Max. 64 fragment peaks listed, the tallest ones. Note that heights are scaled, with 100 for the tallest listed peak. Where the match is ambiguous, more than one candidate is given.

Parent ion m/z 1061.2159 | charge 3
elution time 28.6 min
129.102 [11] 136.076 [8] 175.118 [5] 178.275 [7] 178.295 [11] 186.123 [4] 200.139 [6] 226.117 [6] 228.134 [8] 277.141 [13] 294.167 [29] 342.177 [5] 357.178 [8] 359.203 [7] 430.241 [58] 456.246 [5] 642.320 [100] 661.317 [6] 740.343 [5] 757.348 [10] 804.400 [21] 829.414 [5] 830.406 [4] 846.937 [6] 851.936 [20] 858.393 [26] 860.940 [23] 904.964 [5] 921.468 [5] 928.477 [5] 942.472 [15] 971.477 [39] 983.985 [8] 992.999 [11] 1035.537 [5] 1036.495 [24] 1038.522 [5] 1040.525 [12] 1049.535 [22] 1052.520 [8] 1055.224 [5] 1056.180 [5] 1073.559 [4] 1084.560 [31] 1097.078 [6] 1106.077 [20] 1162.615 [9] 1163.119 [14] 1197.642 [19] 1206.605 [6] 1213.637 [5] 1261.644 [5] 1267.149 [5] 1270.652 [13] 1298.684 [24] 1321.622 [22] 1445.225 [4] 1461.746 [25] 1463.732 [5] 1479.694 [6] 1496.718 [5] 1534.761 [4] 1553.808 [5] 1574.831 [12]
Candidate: HRPGSISWDGLDTGKLYTLILTDPDAPSR, 99%
Mass error: +1.7 ppm | Bond coverage: 18 of 28 | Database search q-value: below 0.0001 | Protein match: Phosphatidylethanolamine binding protein 2 (Pbp2, E9QLE5) | Taxon: Mus musculus | Measured neutral mass: 3180.626 Da
Peak annotations: [(136.076, "imm Y"), (175.118, "y1"), (186.123, "int(GK)"), (277.141, "b2-NH3"), (294.167, "b2"), (342.177, "y3-NH3"), (359.203, "y3"), (430.241, "y4"), (642.320, "y6"), (661.317, "b12^2"), (740.343, "b14^2"), (757.348, "y7"), (804.400, "b15^2"), (851.936, "b16-H2O^2"), (858.393, "y8"), (860.940, "b16^2"), (921.468, "b8"), (942.472, "b17^2"), (971.477, "y9"), (983.985, "b18-H2O^2"), (992.999, "b18^2"), (1036.495, "b9"), (1040.525, "b19-H2O^2"), (1049.535, "b19^2"), (1073.559, "y20^2"), (1084.560, "y10"), (1097.078, "b20-H2O^2"), (1106.077, "b20^2"), (1162.615, "b21^2"), (1163.119, "b21^2 iso1"), (1197.642, "y11"), (1206.605, "b11"), (1261.644, "b23-H2O^2"), (1270.652, "b23^2"), (1298.684, "y12"), (1321.622, "b12"), (1461.746, "y13"), (1479.694, "b14"), (1574.831, "y14")]

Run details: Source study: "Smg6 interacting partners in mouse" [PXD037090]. The analysed material came from Mus musculus. Sample details: material: chromatoid body from testis; genotype: Smg6 germ-cell conditional knockout (Ngn3-Cre); extract: DDX4 immunoprecipitation (chromatoid body isolation). Digest: trypsin. Which instrument and fragmentation? LTQ Orbitrap Elite and HCD.